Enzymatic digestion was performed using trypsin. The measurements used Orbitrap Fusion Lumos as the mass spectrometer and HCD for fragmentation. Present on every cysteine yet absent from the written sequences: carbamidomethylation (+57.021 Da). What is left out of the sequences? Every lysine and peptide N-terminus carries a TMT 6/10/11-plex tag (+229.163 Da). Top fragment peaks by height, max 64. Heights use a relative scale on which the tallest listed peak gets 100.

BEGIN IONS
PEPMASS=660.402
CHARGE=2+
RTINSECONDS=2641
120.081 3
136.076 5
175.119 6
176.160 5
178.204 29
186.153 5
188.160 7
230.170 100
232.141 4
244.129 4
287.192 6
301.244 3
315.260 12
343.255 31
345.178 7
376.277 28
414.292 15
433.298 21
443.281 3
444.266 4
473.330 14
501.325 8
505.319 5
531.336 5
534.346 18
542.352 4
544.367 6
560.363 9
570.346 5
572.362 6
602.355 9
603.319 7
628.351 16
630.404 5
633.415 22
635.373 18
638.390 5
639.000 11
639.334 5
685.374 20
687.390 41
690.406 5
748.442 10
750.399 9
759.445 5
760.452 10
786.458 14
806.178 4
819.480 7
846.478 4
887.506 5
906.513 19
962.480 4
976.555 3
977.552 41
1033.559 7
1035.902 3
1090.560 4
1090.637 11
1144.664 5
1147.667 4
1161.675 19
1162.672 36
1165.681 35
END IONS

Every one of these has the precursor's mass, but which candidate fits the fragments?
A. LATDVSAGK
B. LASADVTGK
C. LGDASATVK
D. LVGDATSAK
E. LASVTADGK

Chosen: B (LASADVTGK).

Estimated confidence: near certain
Matched peaks: 230.170: tag ion; 315.260: a1+; 343.255: b1+; 376.277: y1+; 414.292: b2+; 433.298: y2+; 473.330: a3+; 501.325: b3+; 534.346: y3+; 544.367: a4+; 572.362: b4+; 633.415: y4+; 687.390: b5+; 748.442: y5+; 786.458: b6+; 819.480: y6+; 887.506: b7+; 906.513: y7+; 977.552: y8+
Apparently also in the isolation window: LTSVESPK, charge 2, m/z 659.90; its peaks: 531.336: b3+; 560.363: y3+; 630.404: b4+; 759.445: b5+; 846.478: b6+; 976.555: y7+